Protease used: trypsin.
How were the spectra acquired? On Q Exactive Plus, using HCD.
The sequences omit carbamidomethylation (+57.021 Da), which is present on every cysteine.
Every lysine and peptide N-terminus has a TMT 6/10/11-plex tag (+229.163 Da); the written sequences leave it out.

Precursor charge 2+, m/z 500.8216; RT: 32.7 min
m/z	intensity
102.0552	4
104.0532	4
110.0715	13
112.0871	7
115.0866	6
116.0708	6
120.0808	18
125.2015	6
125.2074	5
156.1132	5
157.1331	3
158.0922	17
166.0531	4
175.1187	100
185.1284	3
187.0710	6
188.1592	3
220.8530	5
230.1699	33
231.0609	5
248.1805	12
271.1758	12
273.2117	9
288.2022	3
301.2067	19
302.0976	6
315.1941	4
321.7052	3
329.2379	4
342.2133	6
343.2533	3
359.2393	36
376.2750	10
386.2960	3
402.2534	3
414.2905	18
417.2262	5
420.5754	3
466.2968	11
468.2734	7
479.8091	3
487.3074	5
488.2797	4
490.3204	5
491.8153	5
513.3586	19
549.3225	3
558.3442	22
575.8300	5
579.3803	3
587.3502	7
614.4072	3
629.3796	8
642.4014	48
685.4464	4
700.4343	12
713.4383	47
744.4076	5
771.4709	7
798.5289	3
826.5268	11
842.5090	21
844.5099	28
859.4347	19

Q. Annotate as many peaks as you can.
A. 175.1187 is y1 | 288.2022 is y2 | 359.2393 is y3 | 488.2797 is y4 | 587.3502 is y5 | 700.4343 is y6 | 301.2067 is b1 | 414.2905 is b2 | 513.3586 is b3 | 642.4014 is b4 | 713.4383 is b5 | 826.5268 is b6 | 158.0922 is y1-NH3 | 271.1758 is y2-NH3 | 342.2133 is y3-NH3 | 273.2117 is a1 | 386.2960 is a2 | 614.4072 is a4 | 685.4464 is a5 | 798.5289 is a6 | 491.8153 is precursor-H2O 2+ | 157.1331 is int(AL-CO) | 185.1284 is int(AL) | 102.0552 is E immonium | 112.0871 is R-NH3 immonium | 230.1699 is cleaved tag

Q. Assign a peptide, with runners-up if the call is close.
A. ALVEALR
How sure: 99%

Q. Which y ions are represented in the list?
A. y1, y2, y3, y4, y5 and y6.

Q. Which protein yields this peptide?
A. pyruvate carboxylase (E8L03_04525, A0ABX6NCB6), residues 735 to 741 (shared; other genes: 1).

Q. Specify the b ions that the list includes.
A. b1, b2, b3, b4, b5 and b6.

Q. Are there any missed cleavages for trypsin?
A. Zero missed sites.